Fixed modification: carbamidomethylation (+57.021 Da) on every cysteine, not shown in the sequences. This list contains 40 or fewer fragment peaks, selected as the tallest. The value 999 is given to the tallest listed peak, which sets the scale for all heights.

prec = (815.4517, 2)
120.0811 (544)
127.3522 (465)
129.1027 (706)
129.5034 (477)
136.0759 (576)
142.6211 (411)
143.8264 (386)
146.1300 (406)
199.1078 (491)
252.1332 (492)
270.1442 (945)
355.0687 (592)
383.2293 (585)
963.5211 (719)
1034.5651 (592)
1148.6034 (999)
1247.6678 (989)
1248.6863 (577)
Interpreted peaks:
* 136.0759 = imm. Y
* 199.1078 = b2
* 252.1332 = b3-H2O
* 270.1442 = b3
* 383.2293 = b4
* 963.5211 = y8
* 1034.5651 = y9
* 1148.6034 = y10
* 1247.6678 = y11
Putative peptide: TPALVNAAVTYSK(ac)PR 90%
Modified residues: acetylation on K13
Molecular formula: C73H120N20O22
Theoretical neutral mass: 1628.8886 Da
Matched intensity: 58%
Backbone bonds with an ion: 6 of 14
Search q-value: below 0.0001
Measured neutral mass: 1628.889 Da
Residues the ladder does not order: T1-P2, A8-R15

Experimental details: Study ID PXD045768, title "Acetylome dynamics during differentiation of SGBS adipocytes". The sample originates from Homo sapiens. Proteins were digested with trypsin. These spectra were measured on Q Exactive HF.